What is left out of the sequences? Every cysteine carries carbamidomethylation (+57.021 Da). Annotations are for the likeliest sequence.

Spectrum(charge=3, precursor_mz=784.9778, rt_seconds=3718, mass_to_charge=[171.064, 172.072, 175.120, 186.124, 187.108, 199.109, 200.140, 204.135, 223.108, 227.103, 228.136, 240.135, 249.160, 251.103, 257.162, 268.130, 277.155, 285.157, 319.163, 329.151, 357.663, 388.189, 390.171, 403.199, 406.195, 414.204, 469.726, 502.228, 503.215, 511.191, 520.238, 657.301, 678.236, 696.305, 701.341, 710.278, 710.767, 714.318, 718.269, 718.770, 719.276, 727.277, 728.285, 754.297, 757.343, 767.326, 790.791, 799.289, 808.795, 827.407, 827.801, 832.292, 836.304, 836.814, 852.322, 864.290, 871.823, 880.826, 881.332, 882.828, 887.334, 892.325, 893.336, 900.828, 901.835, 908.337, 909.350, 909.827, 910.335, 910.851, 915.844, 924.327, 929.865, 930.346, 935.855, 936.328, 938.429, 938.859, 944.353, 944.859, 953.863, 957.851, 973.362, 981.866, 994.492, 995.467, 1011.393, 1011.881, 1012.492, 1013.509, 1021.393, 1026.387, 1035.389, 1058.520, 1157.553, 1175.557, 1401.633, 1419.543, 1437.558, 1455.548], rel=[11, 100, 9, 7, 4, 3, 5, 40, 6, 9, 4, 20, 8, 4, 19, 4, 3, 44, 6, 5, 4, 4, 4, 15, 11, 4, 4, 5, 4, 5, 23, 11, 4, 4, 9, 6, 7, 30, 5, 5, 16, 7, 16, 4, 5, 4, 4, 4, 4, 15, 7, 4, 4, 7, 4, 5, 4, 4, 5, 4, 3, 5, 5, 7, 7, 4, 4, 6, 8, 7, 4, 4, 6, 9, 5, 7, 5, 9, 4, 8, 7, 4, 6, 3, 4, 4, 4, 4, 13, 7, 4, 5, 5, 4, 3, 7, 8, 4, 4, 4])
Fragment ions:
204.135 → y2
319.163 → y3
406.195 → y4
520.238 → y5
657.301 → y6
329.151 → y6²⁺
714.318 → y7
357.663 → y7²⁺
827.407 → y8
414.204 → y8²⁺
1012.492 → y10
1175.557 → y11
836.304 → y15²⁺
909.827 → y16²⁺
172.072 → b2
285.157 → b3
186.124 → y2-H2O
187.108 → y2-NH3
388.189 → y4-H2O
502.228 → y5-H2O
503.215 → y5-NH3
696.305 → y7-H2O
938.429 → y9-NH3
469.726 → y9-NH3²⁺
995.467 → y10-NH3
1157.553 → y11-H2O
718.770 → y13-H2O²⁺
719.276 → y13-NH3²⁺
799.289 → y14-NH3²⁺
827.801 → y15-NH3²⁺
900.828 → y16-H2O²⁺
944.353 → y17-H2O²⁺
944.859 → y17-NH3²⁺
1026.387 → y18-NH3²⁺
268.130 → b3-NH3
908.337 → b16-H2O²⁺
257.162 → a3
200.140 → int NL-CO
223.108 → int YS-CO
228.136 → int NL
249.160 → int LY-CO
251.103 → int YS
277.155 → int LY
910.335 → y16²⁺ iso1
Likeliest peptide: GNLYSFGCPEYGQLGHNSDGK plus an iron(III) ion in place of three protons (+52.911 Da), site not determined
Estimated confidence: 90%
From protein: Protein RCC2 (RCC2, Q9P258)
Location: 273-293
Species: Homo sapiens

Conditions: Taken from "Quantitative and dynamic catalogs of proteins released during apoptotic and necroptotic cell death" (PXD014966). The sample was sourced from Homo sapiens. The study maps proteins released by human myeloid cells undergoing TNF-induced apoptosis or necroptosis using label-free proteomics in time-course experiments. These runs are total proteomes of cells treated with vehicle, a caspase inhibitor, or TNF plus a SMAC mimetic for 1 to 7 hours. Conditions of this sample: time: 7 h; method: label-free. enzyme=trypsin. Fragmentation type: HCD.